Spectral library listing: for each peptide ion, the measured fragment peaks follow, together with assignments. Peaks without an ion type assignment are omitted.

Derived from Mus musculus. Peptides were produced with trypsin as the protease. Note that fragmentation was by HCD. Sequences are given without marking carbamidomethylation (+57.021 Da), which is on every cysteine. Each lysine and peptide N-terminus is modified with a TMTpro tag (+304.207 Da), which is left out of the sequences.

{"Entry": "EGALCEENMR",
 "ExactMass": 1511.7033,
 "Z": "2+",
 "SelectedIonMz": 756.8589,
 "mz_array": [158.092, 175.119, 289.134, 403.176, 420.203, 434.257, 549.246, 562.317, 660.274, 675.401, 747.857, 835.432, 838.321, 951.404, 964.475, 1079.462, 1093.515, 1207.562],
 "intensity_array": [14, 52, 16, 13, 36, 32, 52, 25, 10, 51, 11, 28, 15, 28, 25, 100, 21, 23],
 "ann": ["y1-17", "y1", "y2-17", "y3-17", "y3", "b1", "y4", "b3", "y5-18", "b4", "p-18^2", "b5", "y6", "y7", "b6", "y9", "b7", "b8"]}
Chance of being right: 99%

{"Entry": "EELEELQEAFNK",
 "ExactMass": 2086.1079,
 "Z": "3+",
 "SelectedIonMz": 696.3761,
 "mz_array": [120.081, 225.123, 241.082, 242.150, 243.134, 258.109, 259.092, 262.119, 305.215, 371.193, 434.258, 451.321, 563.300, 565.364, 676.385, 712.433, 783.469, 805.428, 912.509, 934.470, 1047.554],
 "intensity_array": [15, 6, 9, 14, 7, 15, 8, 5, 13, 8, 13, 43, 23, 49, 39, 26, 19, 44, 8, 100, 33],
 "ann": ["imm F", "internal EL-18", "internal EE-18", "internal LQ", "internal EL", "internal QE", "internal EE", "internal FN", "whole tag", "internal ELQ", "b1", "y1", "b2", "y2", "b3", "y3", "y4", "b4", "y5", "b5", "b6"]}
Chance of being right: 99%

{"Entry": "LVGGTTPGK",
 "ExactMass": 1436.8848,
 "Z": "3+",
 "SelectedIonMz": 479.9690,
 "mz_array": [155.082, 157.097, 303.201, 305.215, 390.304, 418.299, 451.320, 489.371, 508.342, 517.367, 574.389, 605.395, 631.410, 688.431, 704.463, 714.448, 732.458, 789.478, 815.493, 833.506],
 "intensity_array": [5, 4, 72, 27, 19, 95, 38, 4, 100, 44, 20, 78, 39, 5, 9, 29, 20, 3, 5, 7],
 "ann": ["internal PG", "internal VG", "y3^2", "whole tag", "a1", "b1", "y1", "a2", "y2", "b2", "b3", "y3", "b4", "y4-18", "a5", "b5-18", "b5", "y5-18", "b6-18", "b6"]}
Chance of being right: 99%